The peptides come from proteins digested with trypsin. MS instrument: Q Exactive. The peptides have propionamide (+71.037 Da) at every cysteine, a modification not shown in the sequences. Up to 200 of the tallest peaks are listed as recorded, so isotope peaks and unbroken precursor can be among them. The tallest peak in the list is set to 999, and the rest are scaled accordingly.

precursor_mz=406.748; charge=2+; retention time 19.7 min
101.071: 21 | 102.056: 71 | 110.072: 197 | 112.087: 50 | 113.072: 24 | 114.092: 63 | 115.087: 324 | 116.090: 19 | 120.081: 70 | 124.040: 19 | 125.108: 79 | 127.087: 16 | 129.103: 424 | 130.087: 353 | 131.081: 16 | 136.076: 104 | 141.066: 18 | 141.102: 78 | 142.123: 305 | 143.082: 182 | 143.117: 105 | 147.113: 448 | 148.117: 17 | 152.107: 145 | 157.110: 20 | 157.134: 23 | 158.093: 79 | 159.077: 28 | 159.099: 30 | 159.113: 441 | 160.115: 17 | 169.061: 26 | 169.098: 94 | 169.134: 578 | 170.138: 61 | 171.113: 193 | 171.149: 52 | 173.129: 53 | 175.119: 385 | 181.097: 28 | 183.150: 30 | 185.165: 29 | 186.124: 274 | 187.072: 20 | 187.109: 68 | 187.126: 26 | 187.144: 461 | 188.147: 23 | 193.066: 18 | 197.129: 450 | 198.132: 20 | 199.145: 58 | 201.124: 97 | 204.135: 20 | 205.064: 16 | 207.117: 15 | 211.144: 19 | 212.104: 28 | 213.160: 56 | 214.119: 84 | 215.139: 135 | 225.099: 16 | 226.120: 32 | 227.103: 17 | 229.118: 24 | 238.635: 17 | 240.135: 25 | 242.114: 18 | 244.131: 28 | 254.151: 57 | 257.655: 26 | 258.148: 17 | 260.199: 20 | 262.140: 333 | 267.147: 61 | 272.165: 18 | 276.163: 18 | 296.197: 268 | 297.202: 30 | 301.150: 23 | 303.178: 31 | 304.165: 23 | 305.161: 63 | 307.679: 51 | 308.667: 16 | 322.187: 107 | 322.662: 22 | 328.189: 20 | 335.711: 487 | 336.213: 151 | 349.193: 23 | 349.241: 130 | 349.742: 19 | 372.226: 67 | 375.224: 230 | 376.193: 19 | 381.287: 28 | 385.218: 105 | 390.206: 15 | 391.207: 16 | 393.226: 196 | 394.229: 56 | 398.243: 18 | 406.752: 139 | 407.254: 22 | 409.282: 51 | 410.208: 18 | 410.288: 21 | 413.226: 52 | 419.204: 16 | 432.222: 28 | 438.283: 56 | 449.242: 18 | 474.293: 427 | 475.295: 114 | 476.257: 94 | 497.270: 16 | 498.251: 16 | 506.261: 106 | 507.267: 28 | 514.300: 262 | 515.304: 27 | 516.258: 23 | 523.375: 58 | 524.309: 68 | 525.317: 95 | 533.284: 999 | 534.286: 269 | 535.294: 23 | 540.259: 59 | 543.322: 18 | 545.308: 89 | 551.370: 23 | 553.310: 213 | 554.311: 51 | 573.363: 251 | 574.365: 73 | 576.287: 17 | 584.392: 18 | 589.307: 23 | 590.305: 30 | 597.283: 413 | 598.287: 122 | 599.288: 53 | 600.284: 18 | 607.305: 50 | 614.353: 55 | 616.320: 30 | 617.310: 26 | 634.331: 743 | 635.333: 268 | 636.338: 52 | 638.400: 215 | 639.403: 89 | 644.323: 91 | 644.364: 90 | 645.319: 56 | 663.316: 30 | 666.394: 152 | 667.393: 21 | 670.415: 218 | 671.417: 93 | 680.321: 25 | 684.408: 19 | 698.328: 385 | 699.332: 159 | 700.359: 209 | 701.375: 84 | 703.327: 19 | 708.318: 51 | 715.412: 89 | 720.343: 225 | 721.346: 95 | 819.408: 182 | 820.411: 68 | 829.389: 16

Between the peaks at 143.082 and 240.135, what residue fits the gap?
The interval measures 97.053 and matches proline (P), residue mass 97.053.

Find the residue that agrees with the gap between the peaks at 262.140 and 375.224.
The spacing of 113.084 matches leucine or isoleucine (L/I), whose residue mass is 113.084.

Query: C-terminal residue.
Lysine (K).

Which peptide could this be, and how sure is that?
AAPVVIDK - confident

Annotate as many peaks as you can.
115.087 [a2], 116.090 [a2 isotope], 129.103 [y1-H2O], 130.087 [y1-NH3], 143.082 [b2], 147.113 [y1], 148.117 [y1 isotope], 240.135 [b3], 244.131 [y2-H2O], 262.140 [y2], 296.197 [internal PVV], 297.202 [internal PVV isotope], 328.189 [internal VID], 335.711 [y6++], 336.213 [y6++ isotope], 375.224 [y3], 409.282 [internal PVVI], 410.288 [internal PVVI isotope], 474.293 [y4], 475.295 [y4 isotope], 524.309 [internal PVVID], 573.363 [y5], 574.365 [y5 isotope], 670.415 [y6], 671.417 [y6 isotope]

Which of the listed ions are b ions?
b2 and b3.

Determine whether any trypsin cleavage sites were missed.
No missed cleavages.